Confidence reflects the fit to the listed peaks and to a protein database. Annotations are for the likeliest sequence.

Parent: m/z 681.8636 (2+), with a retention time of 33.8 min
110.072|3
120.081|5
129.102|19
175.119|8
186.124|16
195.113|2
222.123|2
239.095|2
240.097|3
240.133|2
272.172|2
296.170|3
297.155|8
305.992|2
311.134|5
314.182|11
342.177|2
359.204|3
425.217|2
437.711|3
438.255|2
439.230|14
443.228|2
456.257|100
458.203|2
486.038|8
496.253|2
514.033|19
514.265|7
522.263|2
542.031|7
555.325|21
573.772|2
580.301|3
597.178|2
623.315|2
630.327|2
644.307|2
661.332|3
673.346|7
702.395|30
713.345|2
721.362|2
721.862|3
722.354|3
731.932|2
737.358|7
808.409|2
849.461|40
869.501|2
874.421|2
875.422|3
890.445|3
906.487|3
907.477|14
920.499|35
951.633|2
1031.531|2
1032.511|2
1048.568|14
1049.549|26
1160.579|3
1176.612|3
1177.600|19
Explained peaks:
imm F	120.081
y1	175.119
b2	186.124
int. PP	195.113
b3-H2O	296.170
b3-NH3	297.155
b3	314.182
y3-NH3	342.177
y3	359.204
b4-H2O	425.217
y4-NH3	439.230
b4	443.228
y4	456.257
b5-H2O	496.253
b5	514.265
y5	555.325
y10-H2O++	580.301
b6-NH3	644.307
b6	661.332
precursor-NH3++	673.346
y6	702.395
y7	849.461
b8-NH3	890.445
y8	920.499
y9-H2O	1031.531
y9-NH3	1032.511
y9	1049.549
y10-NH3	1160.579
y10	1177.600
Putative peptide: GKQQ(+0.98)AFFVPPSR
P(correct): 99%
Next best: nothing close
Chemical formula: C63H95N17O17 | Source protein: NAD-capped RNA hydrolase NUDT12 (NUDT12, Q9BQG2) | Location: 434-445 | Taxon: Homo sapiens | Neutral mass: 1361.713 Da | Residues whose order the peaks leave open: G1-K2, P10-S11

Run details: The material is from Homo sapiens. Cleaved with trypsin. Fragmentation | HCD.